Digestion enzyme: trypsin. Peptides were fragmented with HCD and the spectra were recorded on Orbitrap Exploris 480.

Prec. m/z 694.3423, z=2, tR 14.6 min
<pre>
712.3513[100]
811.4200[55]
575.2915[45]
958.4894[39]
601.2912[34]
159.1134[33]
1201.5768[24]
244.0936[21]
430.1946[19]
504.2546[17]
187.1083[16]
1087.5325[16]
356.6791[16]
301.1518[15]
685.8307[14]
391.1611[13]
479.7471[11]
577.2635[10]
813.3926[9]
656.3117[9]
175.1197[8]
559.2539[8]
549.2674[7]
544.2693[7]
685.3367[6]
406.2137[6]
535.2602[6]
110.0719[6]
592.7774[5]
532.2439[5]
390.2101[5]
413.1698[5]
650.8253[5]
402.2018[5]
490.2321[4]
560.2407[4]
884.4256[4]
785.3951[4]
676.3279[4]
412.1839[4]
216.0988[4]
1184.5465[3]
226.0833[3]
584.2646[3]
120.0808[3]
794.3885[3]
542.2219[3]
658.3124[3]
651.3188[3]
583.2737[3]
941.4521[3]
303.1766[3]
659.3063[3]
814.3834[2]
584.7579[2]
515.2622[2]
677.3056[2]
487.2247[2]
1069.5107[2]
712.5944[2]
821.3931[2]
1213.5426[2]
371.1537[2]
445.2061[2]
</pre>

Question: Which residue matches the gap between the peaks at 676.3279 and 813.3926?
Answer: The match is histidine (H): gap 137.0647, residue mass 137.0589.

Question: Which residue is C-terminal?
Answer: Arginine (R).

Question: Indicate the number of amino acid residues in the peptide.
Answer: The peptide has 12 residues.

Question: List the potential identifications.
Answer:
  SVNEFVHANSQR	almost certain

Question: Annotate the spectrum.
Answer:
175.1197	y1 +R
303.1766	y2 +Q
390.2101	y3 +S
504.2546	y4 +N
575.2915	y5 +A
712.3513	y6 +H
356.6791	y6++
811.4200	y7 +V
406.2137	y7++
958.4894	y8 +F
479.7471	y8++
1087.5325	y9 +E
544.2693	y9++
1201.5768	y10 +N
601.2912	y10++
650.8253	y11++ +V
187.1083	b2 +SV
301.1518	b3 +N
430.1946	b4 +E
577.2635	b5 +F
676.3279	b6 +V
813.3926	b7 +H
884.4256	b8 +A
487.2247	y4-NH3
794.3885	y7-NH3
535.2602	y9-H2O++
1184.5465	y10-NH3
592.7774	y10-NH3++
412.1839	b4-H2O
413.1698	b4-NH3
559.2539	b5-H2O
560.2407	b5-NH3
659.3063	b6-NH3
159.1134	a2
402.2018	a4
549.2674	a5
785.3951	a7
685.3367	parent-H2O++
685.8307	parent-NH3++
216.0988	int(SQ)
226.0833	int(NE-H2O)
244.0936	int(NE)
391.1611	int(NEF)
490.2321	int(VNEF)
110.0719	imm(H)
120.0808	imm(F)